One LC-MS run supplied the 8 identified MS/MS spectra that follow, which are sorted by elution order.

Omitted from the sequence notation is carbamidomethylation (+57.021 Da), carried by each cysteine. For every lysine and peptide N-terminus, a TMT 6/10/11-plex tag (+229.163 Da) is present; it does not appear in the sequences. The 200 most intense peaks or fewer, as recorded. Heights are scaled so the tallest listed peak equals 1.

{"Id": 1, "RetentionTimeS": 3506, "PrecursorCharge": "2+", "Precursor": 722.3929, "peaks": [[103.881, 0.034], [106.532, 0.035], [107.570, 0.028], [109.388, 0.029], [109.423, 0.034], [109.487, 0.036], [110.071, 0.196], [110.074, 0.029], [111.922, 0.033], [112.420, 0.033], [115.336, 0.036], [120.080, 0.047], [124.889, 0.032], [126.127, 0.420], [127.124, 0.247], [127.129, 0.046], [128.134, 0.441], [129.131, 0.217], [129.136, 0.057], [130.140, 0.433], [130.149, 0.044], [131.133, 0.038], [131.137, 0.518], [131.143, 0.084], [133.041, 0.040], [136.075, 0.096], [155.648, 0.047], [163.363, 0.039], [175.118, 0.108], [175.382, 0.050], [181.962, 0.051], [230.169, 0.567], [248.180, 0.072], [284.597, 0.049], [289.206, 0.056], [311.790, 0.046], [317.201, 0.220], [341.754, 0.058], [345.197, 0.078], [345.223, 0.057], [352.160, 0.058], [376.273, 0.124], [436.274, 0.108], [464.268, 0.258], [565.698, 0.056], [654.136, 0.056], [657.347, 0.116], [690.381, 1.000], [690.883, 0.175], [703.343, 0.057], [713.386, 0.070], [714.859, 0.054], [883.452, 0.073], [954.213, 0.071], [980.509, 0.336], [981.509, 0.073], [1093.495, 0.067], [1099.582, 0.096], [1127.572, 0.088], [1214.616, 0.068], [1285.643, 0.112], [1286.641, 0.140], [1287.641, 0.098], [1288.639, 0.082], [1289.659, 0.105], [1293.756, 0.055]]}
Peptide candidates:
  SFPPPGSAEGLR - fairly high, 90%
Mods: only the fixed ones; Share of listed intensity explained: 55%; Source protein: Methylosome subunit pICln (CLNS1A, A0ABI8AGU2); Position in protein: 6-17
Fragment ions: 230.169 intact tag; 131.137 reporter; 128.134 reporter; 130.140 reporter; 126.127 reporter; 980.509 y10; 464.268 b2; 127.124 reporter; 317.201 b1; 129.131 reporter; 436.274 a2; 175.118 y1; 1127.572 y11; 131.143 reporter; 981.509 y10 isotope; 883.452 y9; 713.386 precursor-H2O++; 129.136 reporter; 345.223 y3; 289.206 a1; 120.080 Imm-F; 127.129 reporter; 130.149 reporter; 131.133 reporter

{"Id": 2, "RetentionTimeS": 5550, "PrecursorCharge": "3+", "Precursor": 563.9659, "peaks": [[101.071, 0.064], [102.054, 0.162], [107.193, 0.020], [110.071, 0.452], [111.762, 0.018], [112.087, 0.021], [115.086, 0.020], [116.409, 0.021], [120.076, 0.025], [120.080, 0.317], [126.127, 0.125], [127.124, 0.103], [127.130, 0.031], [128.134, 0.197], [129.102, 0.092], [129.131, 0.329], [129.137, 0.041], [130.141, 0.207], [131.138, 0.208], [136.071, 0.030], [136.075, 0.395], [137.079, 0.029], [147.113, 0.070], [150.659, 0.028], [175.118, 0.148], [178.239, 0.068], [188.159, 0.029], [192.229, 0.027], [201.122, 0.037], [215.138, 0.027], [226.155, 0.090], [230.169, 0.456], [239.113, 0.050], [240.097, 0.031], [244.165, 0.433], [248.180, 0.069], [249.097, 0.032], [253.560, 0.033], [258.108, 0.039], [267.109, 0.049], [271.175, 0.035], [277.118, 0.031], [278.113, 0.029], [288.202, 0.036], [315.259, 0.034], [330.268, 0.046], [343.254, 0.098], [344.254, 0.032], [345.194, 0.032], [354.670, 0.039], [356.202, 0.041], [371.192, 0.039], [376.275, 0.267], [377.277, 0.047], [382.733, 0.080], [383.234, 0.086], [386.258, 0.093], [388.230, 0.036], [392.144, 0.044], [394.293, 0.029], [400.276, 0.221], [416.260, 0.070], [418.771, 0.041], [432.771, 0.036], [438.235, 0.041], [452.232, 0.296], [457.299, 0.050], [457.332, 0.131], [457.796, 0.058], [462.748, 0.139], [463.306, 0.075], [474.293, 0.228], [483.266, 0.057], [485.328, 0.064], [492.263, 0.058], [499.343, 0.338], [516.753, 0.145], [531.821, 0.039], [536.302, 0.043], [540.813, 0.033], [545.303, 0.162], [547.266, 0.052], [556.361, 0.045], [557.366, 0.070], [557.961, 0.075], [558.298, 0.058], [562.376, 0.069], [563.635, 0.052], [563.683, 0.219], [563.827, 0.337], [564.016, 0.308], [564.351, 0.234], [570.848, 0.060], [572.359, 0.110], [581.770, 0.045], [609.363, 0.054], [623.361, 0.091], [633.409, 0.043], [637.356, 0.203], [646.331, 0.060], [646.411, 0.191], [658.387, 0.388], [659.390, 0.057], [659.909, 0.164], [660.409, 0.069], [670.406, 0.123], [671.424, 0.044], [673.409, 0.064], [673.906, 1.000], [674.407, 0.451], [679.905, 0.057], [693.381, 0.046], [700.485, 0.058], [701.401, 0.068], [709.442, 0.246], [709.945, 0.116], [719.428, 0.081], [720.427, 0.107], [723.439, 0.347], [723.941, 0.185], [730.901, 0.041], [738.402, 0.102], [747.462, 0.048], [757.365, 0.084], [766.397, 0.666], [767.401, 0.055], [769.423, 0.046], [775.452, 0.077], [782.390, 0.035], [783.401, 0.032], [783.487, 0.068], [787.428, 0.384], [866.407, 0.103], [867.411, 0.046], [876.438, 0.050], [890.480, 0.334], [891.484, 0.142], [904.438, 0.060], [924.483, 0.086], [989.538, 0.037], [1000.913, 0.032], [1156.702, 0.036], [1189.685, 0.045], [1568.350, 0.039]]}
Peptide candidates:
  LMYEHELEQLR - high, 99%
Mods: only the fixed ones; Share of listed intensity explained: 38%; Source protein: Kinesin family member 13B (KIF13B, A0ABI7YWQ4); Position in protein: 685-695
Fragment ions: 766.397 b4; 230.169 intact tag; 110.071 Imm-H; 136.075 Imm-Y; 658.387 y5; 787.428 y6; 129.131 reporter; 452.232 b5++; 474.293 b2; 131.138 reporter; 130.141 reporter; 637.356 b3; 128.134 reporter; 102.054 Imm-E; 545.303 y4; 175.118 y1; 516.753 b6++; 462.748 y7++; 126.127 reporter; 127.124 reporter; 738.402 a4; 343.254 b1; 924.483 y7; 557.961 precursor-H2O+++; 416.260 y3; 101.071 Imm-Q; 558.298 precursor-H2O+++ isotope; 659.390 y5 isotope; 767.401 b4 isotope; 609.363 a3; 769.423 y6-H2O; 129.137 reporter; 371.192 LEQ internal; 288.202 y2; 271.175 y2-NH3; 315.259 a1; 344.254 b1 isotope; 127.130 reporter; 137.079 Imm-Y isotope; 112.087 Imm-R-NH3

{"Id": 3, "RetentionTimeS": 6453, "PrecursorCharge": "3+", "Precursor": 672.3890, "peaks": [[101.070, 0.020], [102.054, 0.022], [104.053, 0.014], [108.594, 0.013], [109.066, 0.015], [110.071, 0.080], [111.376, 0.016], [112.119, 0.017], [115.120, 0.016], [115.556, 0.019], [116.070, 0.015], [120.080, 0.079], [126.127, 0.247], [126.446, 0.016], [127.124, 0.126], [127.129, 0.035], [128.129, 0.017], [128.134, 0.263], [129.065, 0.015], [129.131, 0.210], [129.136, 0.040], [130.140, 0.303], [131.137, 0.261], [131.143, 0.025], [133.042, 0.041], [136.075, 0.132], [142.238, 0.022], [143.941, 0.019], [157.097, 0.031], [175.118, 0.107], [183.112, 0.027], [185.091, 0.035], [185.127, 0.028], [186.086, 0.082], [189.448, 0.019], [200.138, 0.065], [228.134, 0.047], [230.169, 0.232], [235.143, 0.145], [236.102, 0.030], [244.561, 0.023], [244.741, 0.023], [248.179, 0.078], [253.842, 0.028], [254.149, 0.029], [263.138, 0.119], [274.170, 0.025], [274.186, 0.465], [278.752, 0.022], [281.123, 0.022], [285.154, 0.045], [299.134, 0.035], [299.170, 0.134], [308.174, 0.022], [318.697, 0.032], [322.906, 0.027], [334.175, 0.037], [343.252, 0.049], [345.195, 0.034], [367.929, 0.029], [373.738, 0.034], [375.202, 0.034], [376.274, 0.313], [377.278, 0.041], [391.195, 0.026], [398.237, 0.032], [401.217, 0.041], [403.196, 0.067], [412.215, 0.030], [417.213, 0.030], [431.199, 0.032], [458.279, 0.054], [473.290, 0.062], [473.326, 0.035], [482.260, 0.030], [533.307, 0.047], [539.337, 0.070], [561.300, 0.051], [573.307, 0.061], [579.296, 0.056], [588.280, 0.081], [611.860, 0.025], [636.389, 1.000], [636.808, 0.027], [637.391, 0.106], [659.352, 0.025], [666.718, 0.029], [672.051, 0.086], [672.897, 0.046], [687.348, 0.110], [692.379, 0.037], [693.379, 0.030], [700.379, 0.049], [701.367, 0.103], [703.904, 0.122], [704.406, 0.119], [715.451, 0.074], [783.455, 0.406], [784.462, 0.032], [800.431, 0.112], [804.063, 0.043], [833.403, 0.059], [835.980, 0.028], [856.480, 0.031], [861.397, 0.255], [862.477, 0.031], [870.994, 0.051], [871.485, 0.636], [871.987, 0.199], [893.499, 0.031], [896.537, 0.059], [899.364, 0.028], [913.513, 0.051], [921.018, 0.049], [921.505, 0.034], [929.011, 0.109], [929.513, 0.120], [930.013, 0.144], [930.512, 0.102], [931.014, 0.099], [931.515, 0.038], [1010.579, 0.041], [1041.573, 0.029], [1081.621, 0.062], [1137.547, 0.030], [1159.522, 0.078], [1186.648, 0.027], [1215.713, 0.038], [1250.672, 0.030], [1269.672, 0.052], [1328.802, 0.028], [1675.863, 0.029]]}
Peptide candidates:
  DNEVLLQIDKDVR - high, 99%
Mods: only the fixed ones; Share of listed intensity explained: 37%; Source protein: Rab-GAP TBC domain-containing protein (TBC1D13, A0ABI8AHB0); Position in protein: 116-128
Fragment ions: 871.485 b11++; 274.186 y2; 130.140 reporter; 128.134 reporter; 131.137 reporter; 126.127 reporter; 230.169 intact tag; 129.131 reporter; 871.987 b11++ isotope; 127.124 reporter; 800.431 b5; 687.348 b4; 175.118 y1; 588.280 b3; 1269.672 b9; 913.513 b6; 921.018 b12++; 129.136 reporter; 1215.713 y8; 127.129 reporter; 345.195 b1; 373.738 y4++; 862.477 b11-H2O++; 1041.573 b7; 1328.802 y9; 835.980 y12++; 659.352 a4; 131.143 reporter; 102.054 Imm-E; 101.070 Imm-Q; 128.129 reporter

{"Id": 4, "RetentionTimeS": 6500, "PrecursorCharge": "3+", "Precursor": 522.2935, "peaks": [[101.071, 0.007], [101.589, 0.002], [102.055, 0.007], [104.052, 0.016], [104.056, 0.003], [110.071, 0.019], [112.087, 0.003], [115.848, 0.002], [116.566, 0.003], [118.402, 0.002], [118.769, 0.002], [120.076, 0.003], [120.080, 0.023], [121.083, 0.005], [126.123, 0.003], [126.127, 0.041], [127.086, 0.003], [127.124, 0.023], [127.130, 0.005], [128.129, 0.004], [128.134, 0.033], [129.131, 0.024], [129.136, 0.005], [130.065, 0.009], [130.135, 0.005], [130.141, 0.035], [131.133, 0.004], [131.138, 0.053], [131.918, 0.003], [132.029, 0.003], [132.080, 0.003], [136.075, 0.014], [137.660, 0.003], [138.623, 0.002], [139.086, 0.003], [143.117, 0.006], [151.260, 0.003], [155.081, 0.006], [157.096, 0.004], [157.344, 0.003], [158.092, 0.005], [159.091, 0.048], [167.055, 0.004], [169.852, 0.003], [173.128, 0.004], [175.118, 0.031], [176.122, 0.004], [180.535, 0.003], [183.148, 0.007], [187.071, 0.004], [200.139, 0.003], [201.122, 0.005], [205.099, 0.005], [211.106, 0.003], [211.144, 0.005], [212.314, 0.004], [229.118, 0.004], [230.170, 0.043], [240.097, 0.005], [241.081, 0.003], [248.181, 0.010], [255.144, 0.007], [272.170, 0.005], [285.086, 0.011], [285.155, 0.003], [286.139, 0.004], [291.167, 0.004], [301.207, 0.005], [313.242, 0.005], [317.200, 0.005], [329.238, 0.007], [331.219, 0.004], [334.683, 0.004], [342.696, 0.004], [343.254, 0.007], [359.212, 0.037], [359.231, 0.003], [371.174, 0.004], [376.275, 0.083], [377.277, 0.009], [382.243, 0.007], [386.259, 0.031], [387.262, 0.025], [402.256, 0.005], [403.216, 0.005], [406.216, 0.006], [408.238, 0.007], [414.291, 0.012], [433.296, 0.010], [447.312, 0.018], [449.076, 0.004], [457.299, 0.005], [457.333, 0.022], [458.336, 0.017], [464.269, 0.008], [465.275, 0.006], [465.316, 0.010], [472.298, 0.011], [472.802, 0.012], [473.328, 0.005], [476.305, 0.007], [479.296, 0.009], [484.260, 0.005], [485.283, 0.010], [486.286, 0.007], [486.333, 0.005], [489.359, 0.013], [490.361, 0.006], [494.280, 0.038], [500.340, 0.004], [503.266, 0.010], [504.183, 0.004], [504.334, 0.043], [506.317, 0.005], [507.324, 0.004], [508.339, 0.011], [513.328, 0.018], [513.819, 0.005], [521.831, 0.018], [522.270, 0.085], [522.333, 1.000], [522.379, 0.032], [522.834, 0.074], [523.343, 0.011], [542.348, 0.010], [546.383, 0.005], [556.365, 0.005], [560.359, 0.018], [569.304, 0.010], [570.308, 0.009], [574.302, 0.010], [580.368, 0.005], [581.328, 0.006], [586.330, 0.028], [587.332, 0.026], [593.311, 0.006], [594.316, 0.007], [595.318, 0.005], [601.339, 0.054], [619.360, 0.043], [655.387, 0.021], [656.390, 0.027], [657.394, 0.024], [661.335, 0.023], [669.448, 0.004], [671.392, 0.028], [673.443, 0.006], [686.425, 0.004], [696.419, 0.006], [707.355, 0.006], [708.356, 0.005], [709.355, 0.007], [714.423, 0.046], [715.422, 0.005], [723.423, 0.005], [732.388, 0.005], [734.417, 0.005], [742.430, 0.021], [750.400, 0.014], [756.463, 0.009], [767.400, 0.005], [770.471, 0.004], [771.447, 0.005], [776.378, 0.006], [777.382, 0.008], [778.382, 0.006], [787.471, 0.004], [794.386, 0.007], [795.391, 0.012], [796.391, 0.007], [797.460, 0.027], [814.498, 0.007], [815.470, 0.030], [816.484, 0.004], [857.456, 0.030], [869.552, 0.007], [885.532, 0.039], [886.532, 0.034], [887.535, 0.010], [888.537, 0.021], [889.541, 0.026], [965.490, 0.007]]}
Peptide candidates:
  LEELTMDGAK - high, 99%
Mods: only the fixed ones; Share of listed intensity explained: 22%; Source protein: Nucleolar protein 56 (NOP56, A0ABI7Z0S6); Position in protein: 231-240
Fragment ions: 376.275 y1; 601.339 b3; 131.138 reporter; 714.423 b4; 619.360 y4; 230.170 intact tag; 504.334 y3; 126.127 reporter; 130.141 reporter; 128.134 reporter; 815.470 b5; 797.460 b5-H2O; 129.131 reporter; 127.124 reporter; 447.312 y2; 104.052 Imm-M; 750.400 y5; 472.298 b2; 377.277 y1 isotope; 343.254 b1; 102.055 Imm-E; 129.136 reporter; 715.422 b4 isotope; 127.130 reporter; 732.388 y5-H2O; 130.135 reporter; 787.471 a5; 686.425 a4; 131.133 reporter; 128.129 reporter; 126.123 reporter

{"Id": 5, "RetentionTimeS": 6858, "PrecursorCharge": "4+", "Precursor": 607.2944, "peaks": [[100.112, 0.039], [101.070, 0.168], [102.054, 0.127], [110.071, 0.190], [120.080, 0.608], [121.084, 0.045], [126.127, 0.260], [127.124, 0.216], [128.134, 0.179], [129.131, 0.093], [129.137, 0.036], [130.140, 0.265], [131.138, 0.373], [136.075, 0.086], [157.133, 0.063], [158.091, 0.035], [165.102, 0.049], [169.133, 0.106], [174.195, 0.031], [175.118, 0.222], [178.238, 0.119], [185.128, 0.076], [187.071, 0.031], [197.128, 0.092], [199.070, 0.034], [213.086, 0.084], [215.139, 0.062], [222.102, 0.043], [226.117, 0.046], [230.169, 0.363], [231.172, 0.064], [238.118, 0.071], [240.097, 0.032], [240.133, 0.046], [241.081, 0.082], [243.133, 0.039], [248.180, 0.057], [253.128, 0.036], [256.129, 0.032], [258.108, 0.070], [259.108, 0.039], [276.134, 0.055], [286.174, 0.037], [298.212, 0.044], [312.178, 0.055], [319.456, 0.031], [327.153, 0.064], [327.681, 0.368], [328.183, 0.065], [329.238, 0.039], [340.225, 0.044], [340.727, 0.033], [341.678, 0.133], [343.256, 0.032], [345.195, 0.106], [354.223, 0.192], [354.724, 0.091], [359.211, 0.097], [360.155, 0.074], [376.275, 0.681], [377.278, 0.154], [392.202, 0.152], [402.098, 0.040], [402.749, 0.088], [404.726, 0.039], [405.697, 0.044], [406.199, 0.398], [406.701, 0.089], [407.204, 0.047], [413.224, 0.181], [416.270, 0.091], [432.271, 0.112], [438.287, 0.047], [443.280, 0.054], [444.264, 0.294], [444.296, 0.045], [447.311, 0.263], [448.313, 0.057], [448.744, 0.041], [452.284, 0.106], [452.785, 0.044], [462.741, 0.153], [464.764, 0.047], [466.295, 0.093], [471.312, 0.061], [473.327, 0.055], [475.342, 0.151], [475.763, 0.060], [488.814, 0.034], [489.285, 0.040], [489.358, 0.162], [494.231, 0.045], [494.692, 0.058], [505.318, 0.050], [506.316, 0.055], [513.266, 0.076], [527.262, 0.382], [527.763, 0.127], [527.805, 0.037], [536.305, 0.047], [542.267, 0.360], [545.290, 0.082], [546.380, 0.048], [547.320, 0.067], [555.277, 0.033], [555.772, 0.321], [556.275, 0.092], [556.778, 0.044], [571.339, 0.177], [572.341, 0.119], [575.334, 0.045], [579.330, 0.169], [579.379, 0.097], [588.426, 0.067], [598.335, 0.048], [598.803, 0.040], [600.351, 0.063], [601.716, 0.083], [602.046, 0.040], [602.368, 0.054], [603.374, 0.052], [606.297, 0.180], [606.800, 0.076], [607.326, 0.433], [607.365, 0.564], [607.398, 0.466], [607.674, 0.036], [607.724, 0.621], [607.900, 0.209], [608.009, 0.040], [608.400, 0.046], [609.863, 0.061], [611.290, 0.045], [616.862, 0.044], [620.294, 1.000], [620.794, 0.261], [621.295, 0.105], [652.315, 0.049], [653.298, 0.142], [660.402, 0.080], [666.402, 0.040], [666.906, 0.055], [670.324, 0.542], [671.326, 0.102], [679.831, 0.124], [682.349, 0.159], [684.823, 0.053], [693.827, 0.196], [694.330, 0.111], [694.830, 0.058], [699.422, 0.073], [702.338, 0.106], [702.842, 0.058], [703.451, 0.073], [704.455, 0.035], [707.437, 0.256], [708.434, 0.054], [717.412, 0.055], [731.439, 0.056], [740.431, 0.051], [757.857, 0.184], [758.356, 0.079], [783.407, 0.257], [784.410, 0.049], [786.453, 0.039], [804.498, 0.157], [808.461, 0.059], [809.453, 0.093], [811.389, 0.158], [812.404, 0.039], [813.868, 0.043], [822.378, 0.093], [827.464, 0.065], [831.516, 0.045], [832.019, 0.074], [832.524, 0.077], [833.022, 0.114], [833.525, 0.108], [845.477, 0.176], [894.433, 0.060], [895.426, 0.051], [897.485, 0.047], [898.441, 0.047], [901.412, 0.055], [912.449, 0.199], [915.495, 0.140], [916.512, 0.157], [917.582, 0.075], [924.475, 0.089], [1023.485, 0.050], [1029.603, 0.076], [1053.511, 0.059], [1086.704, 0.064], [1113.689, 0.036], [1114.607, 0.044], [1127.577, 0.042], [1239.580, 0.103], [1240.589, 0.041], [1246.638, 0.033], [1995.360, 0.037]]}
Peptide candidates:
  EWHELEGEFQELQETHR - high, 99%
Mods: only the fixed ones; Share of listed intensity explained: 45%; Source protein: Transmembrane protein 120B (TMEM120B, A0ABI7Z250); Position in protein: 11-27
Fragment ions: 620.294 b8++; 120.080 Imm-F; 670.324 y5; 406.199 b4++; 527.262 b6++; 131.138 reporter; 230.169 intact tag; 542.267 y4; 555.772 b7++; 130.140 reporter; 620.794 b8++ isotope; 126.127 reporter; 783.407 y6; 175.118 y1; 127.124 reporter; 912.449 y7; 693.827 b9++; 110.071 Imm-H; 757.857 b10++; 413.224 y3; 128.134 reporter; 101.070 Imm-Q; 682.349 b3; 811.389 b4; 462.741 b5++; 653.298 y5-NH3; 341.678 b3++; 527.763 b6++ isotope; 102.054 Imm-E; 694.330 b9++ isotope; 621.295 b8++ 2nd isotope; 1239.580 b8; 671.326 y5 isotope; 359.211 b1; 129.131 reporter; 822.378 b11++; 556.275 b7++ isotope; 406.701 b4++ isotope; 924.475 b5; 545.290 b2; 758.356 b10++ isotope; 258.108 QE internal; 231.172 intact tag isotope; 327.153 y5-NH3++; 215.139 EL-CO internal; 894.433 y7-H2O; 1053.511 b6; 694.830 b9++ 2nd isotope; 312.178 y2; 276.134 FQ internal; 684.823 b9-H2O++; 1023.485 y8-NH3; 652.315 y5-H2O; 784.410 y6 isotope; 407.204 b4++ 2nd isotope; 121.084 Imm-F isotope; 611.290 b8-H2O++; 556.778 b7++ 2nd isotope; 813.868 b11-NH3++; 1240.589 b8 isotope; 243.133 EL internal; 129.137 reporter; 158.091 y1-NH3; 240.097 QE-H2O internal; 187.071 EG internal

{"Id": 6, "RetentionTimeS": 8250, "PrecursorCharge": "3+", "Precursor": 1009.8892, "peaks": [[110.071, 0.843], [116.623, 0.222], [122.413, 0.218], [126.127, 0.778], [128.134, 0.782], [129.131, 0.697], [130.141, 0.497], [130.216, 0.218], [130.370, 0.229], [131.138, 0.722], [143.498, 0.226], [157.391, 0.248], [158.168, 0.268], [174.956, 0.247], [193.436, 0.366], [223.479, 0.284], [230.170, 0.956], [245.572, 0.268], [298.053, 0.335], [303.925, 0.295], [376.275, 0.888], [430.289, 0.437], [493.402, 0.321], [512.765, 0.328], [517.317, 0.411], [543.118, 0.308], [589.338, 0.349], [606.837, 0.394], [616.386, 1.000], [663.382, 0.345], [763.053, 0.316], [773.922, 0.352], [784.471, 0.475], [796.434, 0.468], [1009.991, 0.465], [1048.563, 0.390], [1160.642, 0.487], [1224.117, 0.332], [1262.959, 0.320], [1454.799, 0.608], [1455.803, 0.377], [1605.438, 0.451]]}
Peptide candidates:
  ISSVPAISNNLEHLYLNNNSIEK - fairly high, 90%
Mods: only the fixed ones; Share of listed intensity explained: 56%; Source protein: LRRNT domain-containing protein (PRELP, A0ABI7XYS0); Position in protein: 300-322
Fragment ions: 616.386 b4; 230.170 intact tag; 376.275 y1; 110.071 Imm-H; 128.134 reporter; 126.127 reporter; 131.138 reporter; 129.131 reporter; 1454.799 b12; 130.141 reporter; 1160.642 y8; 784.471 b6; 796.434 b13++; 430.289 b2; 517.317 b3; 1455.803 b12 isotope

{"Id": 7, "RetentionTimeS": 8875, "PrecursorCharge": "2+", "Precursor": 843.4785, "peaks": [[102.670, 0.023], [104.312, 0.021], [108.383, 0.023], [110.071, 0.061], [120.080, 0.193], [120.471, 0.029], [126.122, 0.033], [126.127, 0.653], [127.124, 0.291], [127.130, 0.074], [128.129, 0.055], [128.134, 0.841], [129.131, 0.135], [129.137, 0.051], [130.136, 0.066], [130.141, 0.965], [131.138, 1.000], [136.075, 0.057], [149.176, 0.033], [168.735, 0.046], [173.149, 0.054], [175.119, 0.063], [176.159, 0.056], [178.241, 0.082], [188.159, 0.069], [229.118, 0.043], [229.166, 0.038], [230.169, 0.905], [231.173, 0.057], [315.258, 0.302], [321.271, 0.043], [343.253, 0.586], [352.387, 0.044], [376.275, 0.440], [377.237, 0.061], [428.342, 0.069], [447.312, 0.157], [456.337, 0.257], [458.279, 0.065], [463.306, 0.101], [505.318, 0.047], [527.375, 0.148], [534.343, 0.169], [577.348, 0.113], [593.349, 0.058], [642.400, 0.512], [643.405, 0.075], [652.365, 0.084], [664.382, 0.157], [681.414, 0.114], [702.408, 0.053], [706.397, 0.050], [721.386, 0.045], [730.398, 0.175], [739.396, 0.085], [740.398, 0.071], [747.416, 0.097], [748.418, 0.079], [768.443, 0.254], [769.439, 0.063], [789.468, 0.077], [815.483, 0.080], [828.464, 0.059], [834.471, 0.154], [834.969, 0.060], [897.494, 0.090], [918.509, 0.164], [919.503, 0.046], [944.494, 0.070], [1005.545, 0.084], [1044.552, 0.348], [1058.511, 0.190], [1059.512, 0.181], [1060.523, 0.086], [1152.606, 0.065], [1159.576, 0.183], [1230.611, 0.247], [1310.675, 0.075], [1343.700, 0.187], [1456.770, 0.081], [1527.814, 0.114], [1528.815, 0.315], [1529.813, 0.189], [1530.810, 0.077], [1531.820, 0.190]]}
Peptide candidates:
  LLADFESFSAK - high, 99%
Mods: only the fixed ones; Share of listed intensity explained: 74%; Source protein: Peroxisomal 2,4-dienoyl-CoA reductase [(3E)-enoyl-CoA-producing] (DECR2, A0ABI7WN30); Position in protein: 258-268
Fragment ions: 131.138 reporter; 130.141 reporter; 230.169 intact tag; 128.134 reporter; 126.127 reporter; 343.253 b1; 642.400 b4; 376.275 y1; 1044.552 y7; 315.258 a1; 127.124 reporter; 456.337 b2; 768.443 y5; 1230.611 y9; 120.080 Imm-F; 1343.700 y10; 1159.576 y8; 534.343 y3; 918.509 b6; 664.382 y4-NH3; 447.312 y2; 834.471 precursor-H2O++; 527.375 b3; 129.131 reporter; 681.414 y4; 897.494 y6; 1005.545 b7; 789.468 b5; 1310.675 b10; 643.405 b4 isotope; 127.130 reporter; 428.342 a2; 130.136 reporter; 1152.606 b8; 834.969 precursor-H2O++ isotope; 231.173 intact tag isotope; 128.129 reporter; 129.137 reporter; 126.122 reporter
Probably mixed in: FFQSFGDLSSADAIM[+15.9949]SNSK [z=3] - 463.306 y2; 577.348 y3; 652.365 b3; 739.396 b4; 1058.511 b7

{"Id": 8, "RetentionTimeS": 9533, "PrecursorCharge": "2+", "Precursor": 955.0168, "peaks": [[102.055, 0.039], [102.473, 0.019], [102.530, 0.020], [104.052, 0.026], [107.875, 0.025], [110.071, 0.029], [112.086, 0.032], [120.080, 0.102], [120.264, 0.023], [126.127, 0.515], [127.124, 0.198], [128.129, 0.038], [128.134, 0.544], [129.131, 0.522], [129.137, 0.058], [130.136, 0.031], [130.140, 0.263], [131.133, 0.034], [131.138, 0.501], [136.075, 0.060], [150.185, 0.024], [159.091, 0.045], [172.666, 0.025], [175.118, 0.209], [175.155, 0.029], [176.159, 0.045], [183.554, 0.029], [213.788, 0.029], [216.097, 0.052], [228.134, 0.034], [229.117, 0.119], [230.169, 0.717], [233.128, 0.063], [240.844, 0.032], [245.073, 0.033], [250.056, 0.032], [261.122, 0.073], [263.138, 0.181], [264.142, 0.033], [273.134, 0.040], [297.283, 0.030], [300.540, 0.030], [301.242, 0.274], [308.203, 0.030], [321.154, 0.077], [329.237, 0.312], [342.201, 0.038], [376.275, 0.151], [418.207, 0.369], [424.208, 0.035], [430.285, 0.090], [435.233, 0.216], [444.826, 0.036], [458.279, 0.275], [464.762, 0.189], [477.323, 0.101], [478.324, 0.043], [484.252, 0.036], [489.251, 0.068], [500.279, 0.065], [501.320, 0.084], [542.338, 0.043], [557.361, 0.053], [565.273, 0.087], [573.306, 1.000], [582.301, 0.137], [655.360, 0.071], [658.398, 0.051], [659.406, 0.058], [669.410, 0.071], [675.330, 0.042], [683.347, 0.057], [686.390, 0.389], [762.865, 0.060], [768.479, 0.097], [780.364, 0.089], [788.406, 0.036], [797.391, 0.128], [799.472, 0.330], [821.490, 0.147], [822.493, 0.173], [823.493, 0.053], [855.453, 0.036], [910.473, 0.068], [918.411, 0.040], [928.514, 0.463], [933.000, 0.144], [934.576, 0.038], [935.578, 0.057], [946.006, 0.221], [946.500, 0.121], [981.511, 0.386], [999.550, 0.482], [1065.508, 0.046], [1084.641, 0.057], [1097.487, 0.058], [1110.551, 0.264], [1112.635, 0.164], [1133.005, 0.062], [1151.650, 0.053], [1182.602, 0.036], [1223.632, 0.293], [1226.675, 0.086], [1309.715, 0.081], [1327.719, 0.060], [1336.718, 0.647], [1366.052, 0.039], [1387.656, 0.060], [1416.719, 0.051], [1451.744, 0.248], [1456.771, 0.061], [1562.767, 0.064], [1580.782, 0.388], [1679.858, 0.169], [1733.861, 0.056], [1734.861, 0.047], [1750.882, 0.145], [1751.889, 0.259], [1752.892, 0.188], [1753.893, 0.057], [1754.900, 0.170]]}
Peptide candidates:
  VEDIIEAINTFPYR - high, 99%
Mods: only the fixed ones; Share of listed intensity explained: 74%; Source protein: Collagen type XII alpha 1 chain (COL12A1, A0ABI7XGY5); Position in protein: 500-513
Fragment ions: 573.306 b3; 230.169 intact tag; 1336.718 y11; 128.134 reporter; 129.131 reporter; 126.127 reporter; 131.138 reporter; 999.550 b7; 928.514 b6; 686.390 b4; 1580.782 y13; 981.511 y8; 418.207 y3-NH3; 799.472 b5; 329.237 b1; 1223.632 y10; 458.279 b2; 301.242 a1; 1110.551 y9; 130.140 reporter; 1451.744 y12; 946.006 precursor-H2O++; 435.233 y3; 175.118 y1; 127.124 reporter; 1112.635 b8; 582.301 y4; 797.391 y6; 946.500 precursor-H2O++ isotope; 229.117 DI internal; 120.080 Imm-F; 430.285 a2; 780.364 y6-NH3; 565.273 y4-NH3; 1226.675 b9; 1309.715 b10-H2O; 321.154 y2-NH3; 261.122 PY internal; 910.473 y7; 1562.767 y13-H2O; 233.128 PY-CO internal; 1456.771 b11-H2O; 136.075 Imm-Y; 1327.719 b10; 129.137 reporter; 1084.641 a8; 683.347 y5; 216.097 NT internal; 658.398 a4; 102.055 Imm-E; 342.201 DII internal; 128.129 reporter; 131.133 reporter; 228.134 IN internal; 245.073 ED internal; 112.086 Imm-R-NH3; 130.136 reporter

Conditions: The sample originates from Felis catus. Recorded for this sample: material: kidney cortex. Proteolysis was carried out with trypsin. MS/MS acquired on Orbitrap Fusion Lumos.